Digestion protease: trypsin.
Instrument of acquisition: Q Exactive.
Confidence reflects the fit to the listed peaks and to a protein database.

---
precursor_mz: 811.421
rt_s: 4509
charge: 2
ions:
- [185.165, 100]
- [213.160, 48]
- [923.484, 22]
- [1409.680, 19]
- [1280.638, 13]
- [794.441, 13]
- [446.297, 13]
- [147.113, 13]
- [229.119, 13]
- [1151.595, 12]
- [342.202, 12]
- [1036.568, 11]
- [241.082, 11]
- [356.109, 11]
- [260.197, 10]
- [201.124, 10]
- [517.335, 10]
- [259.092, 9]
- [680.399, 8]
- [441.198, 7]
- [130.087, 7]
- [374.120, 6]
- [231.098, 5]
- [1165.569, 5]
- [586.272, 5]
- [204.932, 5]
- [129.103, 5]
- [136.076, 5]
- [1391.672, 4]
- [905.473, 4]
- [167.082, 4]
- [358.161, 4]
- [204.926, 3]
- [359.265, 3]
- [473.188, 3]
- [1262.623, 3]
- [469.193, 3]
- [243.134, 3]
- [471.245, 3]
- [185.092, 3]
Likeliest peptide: IVEEDIENYASVIK 0.99
Modifications: none
Elemental formula: C72H116N16O26
Calculated mass: 1620.8247 Da
Intensity explained: 93%
Bonds covered: 12 of 13
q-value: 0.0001
Precursor neutral mass: 1620.827 Da
Annotated peaks:
- y1-H2O, 129.10
- y1-NH3, 130.09
- immonium Y, 136.08
- y1, 147.11
- a2, 185.17
- internal-VE-CO, 201.12
- b2, 213.16
- internal-VE, 229.12
- internal-EE-CO, 231.10
- internal-EE-H2O, 241.08
- internal-IE, 243.13
- internal-EE, 259.09
- y2, 260.20
- b3, 342.20
- internal-EED-H2O, 356.11
- internal-VEE, 358.16
- y3, 359.27
- internal-EED, 374.12
- y4, 446.30
- b4, 471.25
- internal-VEED, 473.19
- y5, 517.34
- b5, 586.27
- y6, 680.40
- y7, 794.44
- y8-H2O, 905.47
- y8, 923.48
- y9, 1036.57
- y10, 1151.60
- y11-H2O, 1262.62
- y11, 1280.64
- y12-H2O, 1391.67
- y12, 1409.68